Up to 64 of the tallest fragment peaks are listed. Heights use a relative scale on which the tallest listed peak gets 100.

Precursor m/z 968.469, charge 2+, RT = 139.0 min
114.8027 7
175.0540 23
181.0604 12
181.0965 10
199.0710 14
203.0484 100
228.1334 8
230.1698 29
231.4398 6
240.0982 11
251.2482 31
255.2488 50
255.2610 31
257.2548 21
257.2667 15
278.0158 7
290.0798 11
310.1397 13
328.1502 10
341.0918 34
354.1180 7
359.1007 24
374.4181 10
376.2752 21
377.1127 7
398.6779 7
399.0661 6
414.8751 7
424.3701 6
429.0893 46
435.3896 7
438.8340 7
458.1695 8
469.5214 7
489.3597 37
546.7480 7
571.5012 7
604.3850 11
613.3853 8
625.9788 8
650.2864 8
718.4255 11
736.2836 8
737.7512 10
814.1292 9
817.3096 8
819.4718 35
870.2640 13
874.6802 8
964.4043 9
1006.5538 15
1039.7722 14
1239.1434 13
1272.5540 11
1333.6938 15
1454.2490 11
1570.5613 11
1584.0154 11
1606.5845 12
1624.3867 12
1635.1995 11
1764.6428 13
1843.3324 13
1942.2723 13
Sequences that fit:
1. (+42.01)-C(+57.02)SSVQPTEWTNDLK(+229.16) (confident)
PTMs: acetylation on the N-terminus, carbamidomethylation on C1 and a TMT 6/10/11-plex tag on K14
Chemical formula: C80[13C]4H131N20[15N]O29S
Backbone bonds with an ion: 8 of 13
Precursor neutral mass: 1934.923 Da
Fragment ions:
175.0540 → a1
203.0484 → b1
230.1698 → tag ion
290.0798 → b2
310.1397 → int. PTE-18
328.1502 → int. PTE
359.1007 → b3-18
376.2752 → y1
377.1127 → b3
458.1695 → b4-18
489.3597 → y2
604.3850 → y3
718.4255 → y4
819.4718 → y5

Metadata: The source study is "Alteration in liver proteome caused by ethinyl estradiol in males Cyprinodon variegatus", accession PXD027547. The sample analysed here came from Cyprinodon variegatus. Experimental condition: run type: fraction series; material: liver; sex: male; TMT mix: 5 ethinyl estradiol 100 ng/L pools and 5 solvent control (DMSO) pools; time: 7 days exposure. Cleavage enzyme: trypsin. Instrument = LTQ Orbitrap Elite.